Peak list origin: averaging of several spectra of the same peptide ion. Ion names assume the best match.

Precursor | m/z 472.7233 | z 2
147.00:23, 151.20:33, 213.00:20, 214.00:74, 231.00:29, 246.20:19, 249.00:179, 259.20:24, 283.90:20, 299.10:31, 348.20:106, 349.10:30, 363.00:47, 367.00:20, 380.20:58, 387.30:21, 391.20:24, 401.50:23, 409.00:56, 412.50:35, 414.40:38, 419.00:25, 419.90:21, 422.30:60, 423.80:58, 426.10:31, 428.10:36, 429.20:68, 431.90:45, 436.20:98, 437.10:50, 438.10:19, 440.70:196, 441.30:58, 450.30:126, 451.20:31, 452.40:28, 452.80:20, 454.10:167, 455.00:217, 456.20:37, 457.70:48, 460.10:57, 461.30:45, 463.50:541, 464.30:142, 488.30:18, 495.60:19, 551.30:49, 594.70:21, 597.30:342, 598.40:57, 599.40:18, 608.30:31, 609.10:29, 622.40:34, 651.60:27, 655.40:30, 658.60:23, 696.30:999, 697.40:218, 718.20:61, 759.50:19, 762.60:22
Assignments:
y1 +K 147.00
y4 +SSE 450.30
y5 +F 597.30
y6 +V 696.30
b2 +TM[Oxidation] 249.00
b3 +V 348.20
y2-NH3 259.20
b2-H2O 231.00
parent-H2O 2+ 463.50
y4 isotope 451.20
y5 isotope 598.40
y6 isotope 697.40
Interpretation: TM[Oxidation]VFSSEK (high)
Mods: oxidation on M2; Calculated monoisotopic mass: 943.4321 Da; Explained intensity: 52%; Cleavages seen: 4 of 7; Organism: Schizosaccharomyces pombe; Order not shown by the fragments: T1-M2, S5-E7

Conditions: Species of origin: Schizosaccharomyces pombe. Peptides were fragmented with CID. Low-resolution MS/MS; allow 0.5 m/z on fragment masses.